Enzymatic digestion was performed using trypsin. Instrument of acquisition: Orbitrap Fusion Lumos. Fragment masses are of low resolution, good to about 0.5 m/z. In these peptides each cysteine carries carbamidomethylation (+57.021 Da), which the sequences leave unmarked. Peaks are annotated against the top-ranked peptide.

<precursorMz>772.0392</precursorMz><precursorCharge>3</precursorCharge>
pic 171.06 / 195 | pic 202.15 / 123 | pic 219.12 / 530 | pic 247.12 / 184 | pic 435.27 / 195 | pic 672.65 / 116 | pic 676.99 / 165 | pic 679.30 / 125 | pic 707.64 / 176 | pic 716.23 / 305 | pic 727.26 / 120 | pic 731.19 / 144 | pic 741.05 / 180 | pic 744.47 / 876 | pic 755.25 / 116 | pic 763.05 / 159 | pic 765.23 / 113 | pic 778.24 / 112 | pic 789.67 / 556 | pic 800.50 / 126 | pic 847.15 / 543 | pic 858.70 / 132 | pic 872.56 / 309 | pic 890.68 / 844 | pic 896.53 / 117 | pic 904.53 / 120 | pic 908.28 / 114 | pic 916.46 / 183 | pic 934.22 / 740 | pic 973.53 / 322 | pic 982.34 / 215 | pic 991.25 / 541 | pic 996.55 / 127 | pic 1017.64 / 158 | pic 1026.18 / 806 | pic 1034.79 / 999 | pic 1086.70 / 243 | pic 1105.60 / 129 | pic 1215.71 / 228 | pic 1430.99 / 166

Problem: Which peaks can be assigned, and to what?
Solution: 219.12 (a(2)), 247.12 (b(2)), 435.27 (y(3)), 672.65 (y(11)(2+)), 716.23 (y(12)(2+)), 744.47 (y(6)), 789.67 (y(13)(2+)), 847.15 (y(14)(2+)), 872.56 (y(7)), 890.68 (y(15)(2+)), 934.22 (y(16)(2+)), 973.53 (y(8)), 991.25 (y(17)(2+)), 1034.79 (y(18)(2+)), 1086.70 (y(9)), 1215.71 (y(10))

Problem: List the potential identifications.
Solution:
* DMSNSSDFSQELTKPLVYPR | confident

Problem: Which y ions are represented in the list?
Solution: y3, y6, y7, y8, y9, y10, y11, y12, y13, y14, y15, y16, y17 and y18.